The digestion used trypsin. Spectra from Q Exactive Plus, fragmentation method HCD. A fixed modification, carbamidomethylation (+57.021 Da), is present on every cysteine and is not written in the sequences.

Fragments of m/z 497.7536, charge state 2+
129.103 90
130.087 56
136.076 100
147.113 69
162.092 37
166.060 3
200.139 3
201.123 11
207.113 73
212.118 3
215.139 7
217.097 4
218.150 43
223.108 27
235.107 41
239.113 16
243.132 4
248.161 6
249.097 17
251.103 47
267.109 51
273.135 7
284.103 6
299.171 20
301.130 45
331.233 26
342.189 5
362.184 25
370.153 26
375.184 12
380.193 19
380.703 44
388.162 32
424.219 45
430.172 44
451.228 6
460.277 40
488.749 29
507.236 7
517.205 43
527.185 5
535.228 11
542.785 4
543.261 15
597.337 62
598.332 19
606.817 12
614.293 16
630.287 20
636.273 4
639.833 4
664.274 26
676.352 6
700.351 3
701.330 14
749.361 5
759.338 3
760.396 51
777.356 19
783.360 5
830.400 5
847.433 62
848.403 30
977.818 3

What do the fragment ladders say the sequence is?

With a charge of 2+, the precursor at m/z 497.7536 amounts to 993.493 Da as a neutral molecule.

y ladder as read from the C-terminus, with water plus a proton (19.018) as the base:
y1 147.113: +128.095 = K
y2 218.150: +71.037 = A
y3 331.233: +113.083 = L/I
y4 460.277: +129.044 = E
y5 597.337: +137.060 = H
y6 760.396: +163.059 = Y
y7 847.433: +87.037 = S
Step from the last y ion to MH+: 147.07 = F

From a start of one proton (1.007), the b ions read from the N-terminal end:
b2 235.107: +234.100 = a mass that would fit A + Y, or F + S, or H + P
b4 535.228: +300.121 = a mass that would fit H + Y, or N + W
b5 664.274: +129.046 = E
b6 777.356: +113.082 = L/I
b7 848.403: +71.047 = A
Gap between the last b ion and the whole peptide (MH+, less water): 128.09 = K

The match is FSYHEIAK (calculated mass 993.492 Da). Note that the steps do not separate L from I.

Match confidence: secure
Matched peaks:
  136.076 immonium Y
  129.103 y1-H2O
  207.113 a2
  147.113 y1
  847.433 y7
  597.337 y5
  130.087 y1-NH3
  267.109 internal HE
  760.396 y6
  251.103 internal SY
  424.219 y7^2
  301.130 internal YH
  430.172 internal YHE
  380.703 y6^2
  218.150 y2
  517.205 internal SYHE
  235.107 b2
  460.277 y4
  388.162 internal SYH
  848.403 b7
  488.749 p-H2O^2
  223.108 internal SY-CO
  664.274 b5
  370.153 internal SYH-H2O
  331.233 y3
  362.184 internal HEI-H2O
  299.171 y5^2
  777.356 b6
  380.193 internal HEI
  249.097 internal HE-H2O
  239.113 internal HE-CO
  535.228 b4
  201.123 y2-NH3
  215.139 internal EI-CO
  507.236 a4
  273.135 internal YH-CO
  451.228 internal HEIA
  830.400 y7-NH3
  749.361 a6
  636.273 a5
  217.097 b2-H2O
  243.132 internal EI
  759.338 b6-H2O
  200.139 y2-H2O